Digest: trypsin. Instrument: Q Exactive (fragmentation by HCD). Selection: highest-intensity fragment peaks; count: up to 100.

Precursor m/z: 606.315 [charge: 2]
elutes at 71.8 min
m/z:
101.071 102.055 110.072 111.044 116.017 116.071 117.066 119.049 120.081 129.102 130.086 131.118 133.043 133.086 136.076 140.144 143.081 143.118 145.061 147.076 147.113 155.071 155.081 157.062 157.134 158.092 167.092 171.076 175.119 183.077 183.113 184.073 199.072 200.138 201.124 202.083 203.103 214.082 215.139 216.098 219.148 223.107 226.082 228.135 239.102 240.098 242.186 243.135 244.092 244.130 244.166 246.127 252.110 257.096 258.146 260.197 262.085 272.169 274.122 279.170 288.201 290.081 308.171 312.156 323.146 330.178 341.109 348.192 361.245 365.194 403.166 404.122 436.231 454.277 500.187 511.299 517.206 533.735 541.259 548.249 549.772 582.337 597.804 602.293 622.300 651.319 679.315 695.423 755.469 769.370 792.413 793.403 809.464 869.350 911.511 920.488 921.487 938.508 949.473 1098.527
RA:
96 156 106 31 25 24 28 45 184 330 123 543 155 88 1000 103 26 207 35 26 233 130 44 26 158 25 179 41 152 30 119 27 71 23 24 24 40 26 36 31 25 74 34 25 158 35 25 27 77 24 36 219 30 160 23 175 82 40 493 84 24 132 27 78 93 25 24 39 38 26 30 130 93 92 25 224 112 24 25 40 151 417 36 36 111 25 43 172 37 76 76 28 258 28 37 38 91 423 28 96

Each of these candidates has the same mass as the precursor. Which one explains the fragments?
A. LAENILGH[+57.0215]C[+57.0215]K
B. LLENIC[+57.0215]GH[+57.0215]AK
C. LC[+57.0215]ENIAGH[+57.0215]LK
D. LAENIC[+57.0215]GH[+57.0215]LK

Which one? C, LC[+57.0215]ENIAGH[+57.0215]LK. The b and y ion matches total 3 for A, 3 for B, 13 for C and 6 for D.

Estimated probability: 0.90
Annotation: 102.055 = immonium E, 110.072 = immonium H, 129.102 = y1-H2O, 130.086 = y1-NH3, 133.043 = immonium C(cam), 147.113 = y1, 242.186 = y2-H2O, 246.127 = a2, 260.197 = y2, 274.122 = b2, 323.146 = internal-AGH[+57.0215], 365.194 = internal-GH[+57.0215]L, 403.166 = b3, 404.122 = internal-C[+57.0215]EN, 436.231 = internal-IAGH[+57.0215], 454.277 = y3, 500.187 = b4-NH3, 511.299 = y4, 517.206 = b4, 541.259 = y9-NH3++, 549.772 = y9++, 582.337 = y5, 597.804 = precursor-NH3++, 695.423 = y6, 809.464 = y7, 920.488 = y8-H2O, 921.487 = y8-NH3, 938.508 = y8, 1098.527 = y9